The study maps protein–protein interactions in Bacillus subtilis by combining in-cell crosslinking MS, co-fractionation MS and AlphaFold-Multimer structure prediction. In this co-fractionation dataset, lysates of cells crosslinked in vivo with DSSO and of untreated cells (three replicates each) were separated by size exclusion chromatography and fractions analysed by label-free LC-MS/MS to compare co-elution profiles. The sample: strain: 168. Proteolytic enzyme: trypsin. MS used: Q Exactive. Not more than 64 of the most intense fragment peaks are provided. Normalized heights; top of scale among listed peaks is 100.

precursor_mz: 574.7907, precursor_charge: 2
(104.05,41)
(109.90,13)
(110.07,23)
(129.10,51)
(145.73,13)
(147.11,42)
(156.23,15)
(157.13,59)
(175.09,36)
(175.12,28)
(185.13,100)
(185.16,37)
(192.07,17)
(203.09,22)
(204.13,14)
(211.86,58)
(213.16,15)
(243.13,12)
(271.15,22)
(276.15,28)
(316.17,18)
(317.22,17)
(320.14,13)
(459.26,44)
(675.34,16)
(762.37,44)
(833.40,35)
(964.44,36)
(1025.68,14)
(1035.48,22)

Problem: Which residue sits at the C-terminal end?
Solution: Arginine (R)

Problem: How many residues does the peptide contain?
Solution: Residue count: 11.

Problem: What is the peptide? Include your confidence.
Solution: IAMASTDGVQR
ID confidence: almost certain, 99%
Also possible: none in contention

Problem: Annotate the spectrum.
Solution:
175.12	y1
459.26	y4
675.34	y6
762.37	y7
833.40	y8
964.44	y9
1035.48	y10
185.13	b2
316.17	b3
157.13	a2
175.09	AM-CO internal
203.09	AM internal
104.05	M immonium

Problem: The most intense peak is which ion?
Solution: The peak at m/z 185.13 comes from b2, that is, the first 2 residues (IA), charge 1+.